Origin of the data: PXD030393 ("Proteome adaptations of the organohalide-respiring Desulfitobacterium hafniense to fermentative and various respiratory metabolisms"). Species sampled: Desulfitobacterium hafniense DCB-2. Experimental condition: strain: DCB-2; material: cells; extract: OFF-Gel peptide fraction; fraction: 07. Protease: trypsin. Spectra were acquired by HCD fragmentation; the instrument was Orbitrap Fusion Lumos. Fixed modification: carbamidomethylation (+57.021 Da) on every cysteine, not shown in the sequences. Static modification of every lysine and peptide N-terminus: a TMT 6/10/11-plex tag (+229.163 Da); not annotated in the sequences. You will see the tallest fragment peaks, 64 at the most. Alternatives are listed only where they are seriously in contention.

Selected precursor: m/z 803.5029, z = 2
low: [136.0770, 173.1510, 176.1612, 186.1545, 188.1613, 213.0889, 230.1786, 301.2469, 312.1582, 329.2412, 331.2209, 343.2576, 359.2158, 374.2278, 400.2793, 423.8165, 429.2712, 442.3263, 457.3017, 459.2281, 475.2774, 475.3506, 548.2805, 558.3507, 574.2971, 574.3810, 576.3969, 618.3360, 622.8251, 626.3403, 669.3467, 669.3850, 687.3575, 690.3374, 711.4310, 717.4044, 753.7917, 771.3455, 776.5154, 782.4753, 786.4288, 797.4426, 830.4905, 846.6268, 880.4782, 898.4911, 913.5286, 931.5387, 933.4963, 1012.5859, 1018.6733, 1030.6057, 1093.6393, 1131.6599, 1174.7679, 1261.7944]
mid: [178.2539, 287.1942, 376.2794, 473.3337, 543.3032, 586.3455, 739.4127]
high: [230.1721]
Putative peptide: EGTTVITVTVK
Confidence: high, 99%
Modified residues: only the fixed ones
Formula: C66[13C]8H130N14[15N]2O22
Calculated mass: 1604.9755 Da
Precursor mass error: +9.8 ppm
Bonds covered: 8 of 10
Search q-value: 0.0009
From protein: Ig domain protein group 2 domain protein (Dhaf_1849, B8FQK0)
Position in protein: 434-444
Organism: Desulfitobacterium hafniense
Observed mass: 1604.991 Da
Order not shown by the fragments: G2-T4
Matched peaks:
- tag ion, 230.17
- y1, 376.28
- a1, 331.22
- b5, 717.40
- b4, 618.34
- b1, 359.22
- b7, 931.54
- b8, 1030.61
- b6, 830.49
- b9, 1131.66
- y2, 475.35
- b7-H2O, 913.53
- y3, 576.40
- y5, 776.52